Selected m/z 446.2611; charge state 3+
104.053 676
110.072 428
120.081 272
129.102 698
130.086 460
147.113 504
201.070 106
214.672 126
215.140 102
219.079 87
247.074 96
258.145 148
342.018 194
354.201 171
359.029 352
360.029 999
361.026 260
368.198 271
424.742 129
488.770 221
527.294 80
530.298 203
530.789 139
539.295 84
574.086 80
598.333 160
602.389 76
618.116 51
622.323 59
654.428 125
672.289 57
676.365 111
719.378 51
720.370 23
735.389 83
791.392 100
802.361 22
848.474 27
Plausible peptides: {"RELQAHIQTLK": "99%"}
PTMs: none
Theoretical neutral mass: 1335.7623 Da
Backbone bonds with an ion: 7 of 10
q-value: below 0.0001
From protein: OTU domain-containing protein 6A (Otud6a, Q6IE21)
Organism: Mus musculus
Precursor neutral mass: 1335.761 Da
Order not fixed by the main ion series: R1-Q4
Identified fragments:
104.053 676 none
110.072 428 H immonium
120.081 272 none
129.102 698 y1-H2O
130.086 460 y1-NH3
147.113 504 y1
201.070 106 none
214.672 126 none
215.140 102 none
219.079 87 none
247.074 96 none
258.145 148 none
342.018 194 none
354.201 171 none
359.029 352 none
360.029 999 none
361.026 260 none
368.198 271 b6 2+
424.742 129 b7 2+
488.770 221 b8 2+
527.294 80 b4
530.298 203 none
530.789 139 none
539.295 84 b9 2+
574.086 80 none
598.333 160 b5
602.389 76 y5
618.116 51 none
622.323 59 none
654.428 125 none
672.289 57 none
676.365 111 none
719.378 51 none
720.370 23 none
735.389 83 b6
791.392 100 none
802.361 22 none
848.474 27 b7

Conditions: Sampled organism(s): Mus musculus. The sample: material: nuclear extract; extract: GFP-trap immunoprecipitate. Enzyme: trypsin. Measured on Q Exactive HF-X (HCD).